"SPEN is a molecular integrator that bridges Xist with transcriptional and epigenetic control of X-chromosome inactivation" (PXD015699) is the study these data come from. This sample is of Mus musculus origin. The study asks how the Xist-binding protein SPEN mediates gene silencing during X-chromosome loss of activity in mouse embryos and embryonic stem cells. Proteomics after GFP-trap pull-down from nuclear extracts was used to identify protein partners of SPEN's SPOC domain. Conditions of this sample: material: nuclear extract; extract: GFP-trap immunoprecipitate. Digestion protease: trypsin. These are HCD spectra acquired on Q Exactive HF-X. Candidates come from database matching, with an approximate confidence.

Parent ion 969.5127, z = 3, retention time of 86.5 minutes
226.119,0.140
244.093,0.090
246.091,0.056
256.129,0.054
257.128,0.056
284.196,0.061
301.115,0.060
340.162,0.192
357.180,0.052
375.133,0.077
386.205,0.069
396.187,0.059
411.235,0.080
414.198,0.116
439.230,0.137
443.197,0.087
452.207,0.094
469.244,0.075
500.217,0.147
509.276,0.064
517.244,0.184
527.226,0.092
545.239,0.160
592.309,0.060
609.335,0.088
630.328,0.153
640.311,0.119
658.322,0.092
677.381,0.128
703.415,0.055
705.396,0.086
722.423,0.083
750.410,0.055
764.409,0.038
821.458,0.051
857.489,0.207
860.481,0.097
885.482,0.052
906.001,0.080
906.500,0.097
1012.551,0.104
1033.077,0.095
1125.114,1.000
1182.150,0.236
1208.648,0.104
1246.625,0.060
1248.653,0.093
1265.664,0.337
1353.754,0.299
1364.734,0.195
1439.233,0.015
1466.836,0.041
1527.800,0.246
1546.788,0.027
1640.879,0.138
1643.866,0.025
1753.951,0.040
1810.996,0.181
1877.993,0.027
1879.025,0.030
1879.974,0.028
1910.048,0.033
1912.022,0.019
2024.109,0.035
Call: MGGEGLLPQNVGLLYVGGYERPFAQIK
Certainty: 99%
Calculated monoisotopic mass: 2905.5160 Da | Mass error: +0.1 ppm | Explained intensity: 63% | Backbone bonds with an ion: 14 of 26 | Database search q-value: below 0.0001 | Source protein: mRNA-capping enzyme (Rngtt, O55236) | Organism: Mus musculus
Matched peaks: int. PQ = 226.119, int. GGE = 244.093, b3+ = 246.091, int. GLL = 284.196, int. GGEG = 301.115, int. PQN = 340.162, int. GEGL = 357.180, b4+ = 375.133, int. PQNV = 439.230, a6+ = 517.244, b6-H2O+ = 527.226, b6+ = 545.239, int. PQNVGL = 609.335, a7+ = 630.328, b7-H2O+ = 640.311, b7+ = 658.322, y6+ = 703.415, y13++ = 764.409, y16++ = 906.001, y16++ M+1 = 906.500, y18++ = 1012.551, y20++ = 1125.114, y10+ = 1208.648, b13-H2O+ = 1248.653, y11+ = 1265.664, y12+ = 1364.734, y13+ = 1527.800, y14+ = 1640.879, y15+ = 1753.951, y16+ = 1810.996, y17+ = 1910.048, y18+ = 2024.109